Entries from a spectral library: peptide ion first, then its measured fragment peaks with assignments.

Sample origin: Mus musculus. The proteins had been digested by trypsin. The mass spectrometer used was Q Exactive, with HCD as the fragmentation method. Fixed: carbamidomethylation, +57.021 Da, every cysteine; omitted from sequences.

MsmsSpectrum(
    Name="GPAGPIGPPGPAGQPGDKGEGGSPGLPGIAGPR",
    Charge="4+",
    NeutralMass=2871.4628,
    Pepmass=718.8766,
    mz_array=np.array([136.076,155.082,221.130,226.119,240.171,255.146,268.166,272.172,283.141,329.194,334.199,339.204,351.203,354.178,380.193,398.205,400.231,420.222,465.283,467.778,477.247,493.279,513.316,522.307,550.300,570.338,605.307,647.352,650.365,662.326,667.391,698.315,744.404,767.333,785.344,801.428,837.500,859.948,872.465,921.412,929.493,934.551,939.418,952.480,960.967,969.520,969.970,970.506,1024.507,1026.539,1034.496,1038.505,1047.010,1052.505,1135.630,1136.600,1137.585,1154.598,1321.685,1423.697,1446.678,1543.723,1601.738,1656.807]),
    intensity_array=np.array([19,225,18,27,57,24,116,18,40,101,424,22,21,27,23,23,172,20,41,52,33,164,75,24,94,225,54,24,24,64,1000,23,20,33,115,149,51,82,22,26,23,75,105,17,20,53,22,38,21,41,20,24,35,74,17,26,27,152,20,24,17,21,19,17]),
    ann=["","b2","","b3","","y2-NH3","int(GPI)","y2","b4","y3","y7^2+","int(AGPI)","","int(PAGQ)","b5","int(PGDK)","y4","int(PPGPA)","a6","y10^2+","int(PPGPAG)","b6","y5","a7","b7","y6","","b8","y7-NH3","","y7","","b9","","","b10","y9","y19^2+","","","","y10","","y21^2+","b23-H2O^2+","b12","b23^2+","","","b13","","","b25^2+","","y13","","","b14","y15","b17","","","",""]
)
P(correct): 0.98

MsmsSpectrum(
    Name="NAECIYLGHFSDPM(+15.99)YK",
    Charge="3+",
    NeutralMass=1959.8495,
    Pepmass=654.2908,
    mz_array=np.array([130.086,133.043,136.076,141.066,141.102,147.113,155.081,158.092,159.092,169.061,169.097,173.092,186.087,193.097,207.112,235.107,245.097,246.127,248.160,249.160,256.092,272.070,274.122,281.075,290.080,298.103,310.176,315.130,341.159,371.101,385.153,403.160,437.186,489.304,490.265,503.273,517.746,544.212,554.263,657.299,682.341,687.311,718.365,756.321,772.433,789.400,797.364,820.362,821.396,822.424,829.457,839.390,903.430,928.520,950.480,960.431,1006.488,1033.472,1034.481,1041.604,1073.508,1093.465,1097.469,1222.527]),
    intensity_array=np.array([156,140,631,249,94,190,169,878,81,174,122,80,571,90,344,350,108,211,135,178,88,81,166,112,156,135,193,178,96,81,106,122,118,92,543,88,88,145,1000,114,96,94,195,141,102,148,215,160,84,119,434,108,362,160,85,220,96,135,185,97,206,106,195,112]),
    ann=["y1-NH3","Imm-C(cam)","Imm-Y","","","y1","","a2","","b2-NH3","","","b2","","","","","","","","","","","","","b3-NH3","y2","b3","","","","","int(CIY)","","y4-CH4SO","","","","y4","","","y11^2+","","y6","","","","","","","","y7-CH4SO","","","","","","y9-CH4SO","","","","","y9",""]
)
P(correct): 0.99